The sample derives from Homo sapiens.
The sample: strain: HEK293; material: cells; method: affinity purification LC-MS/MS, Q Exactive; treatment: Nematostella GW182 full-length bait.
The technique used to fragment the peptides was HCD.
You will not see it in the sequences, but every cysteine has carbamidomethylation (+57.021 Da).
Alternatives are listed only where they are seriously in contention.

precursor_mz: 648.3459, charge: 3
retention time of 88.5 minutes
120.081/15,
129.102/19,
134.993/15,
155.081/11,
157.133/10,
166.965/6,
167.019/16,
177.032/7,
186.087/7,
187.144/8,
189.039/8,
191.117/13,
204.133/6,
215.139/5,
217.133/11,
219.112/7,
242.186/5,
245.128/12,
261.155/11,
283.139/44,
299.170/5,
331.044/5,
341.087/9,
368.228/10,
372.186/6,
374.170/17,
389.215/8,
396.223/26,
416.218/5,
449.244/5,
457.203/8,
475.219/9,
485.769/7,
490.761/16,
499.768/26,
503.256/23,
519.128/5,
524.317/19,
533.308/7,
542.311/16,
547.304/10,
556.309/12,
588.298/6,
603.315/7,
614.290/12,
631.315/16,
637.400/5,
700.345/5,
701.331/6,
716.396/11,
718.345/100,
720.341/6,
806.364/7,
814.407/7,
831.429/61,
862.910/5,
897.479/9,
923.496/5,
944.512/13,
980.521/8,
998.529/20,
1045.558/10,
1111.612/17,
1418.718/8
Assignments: 204.13 (y2) | 261.16 (y3) | 389.22 (y4) | 503.26 (y5) | 631.32 (y6) | 718.35 (y7) | 831.43 (y8) | 416.22 (y8^2) | 944.51 (y9) | 1045.56 (y10) | 1418.72 (y13) | 155.08 (b2) | 283.14 (b3) | 396.22 (b4) | 524.32 (b5) | 897.48 (b8) | 449.24 (b8^2) | 998.53 (b9) | 499.77 (b9^2) | 1111.61 (b10) | 556.31 (b10^2) | 129.10 (y1-18) | 372.19 (y4-17) | 614.29 (y6-17) | 814.41 (y8-17) | 980.52 (b9-18) | 490.76 (b9-18^2) | 547.30 (b10-18^2) | 368.23 (a4) | 186.09 (int. GQ) | 187.14 (int. TL-28) | 215.14 (int. TL) | 217.13 (int. PF-28) | 242.19 (int. LK) | 245.13 (int. PF) | 299.17 (int. GQL) | 374.17 (int. PFE) | 475.22 (int. PFET) | 588.30 (int. PFETL) | 120.08 (immonium F)
Potential peptides:
- PGQLKPFETLLSQNQGGK picked at isotope +1	0.90
PTMs: none
Formula: C86H140N24O27
Calculated mass: 1941.0320 Da
Cleavages seen: 13 of 17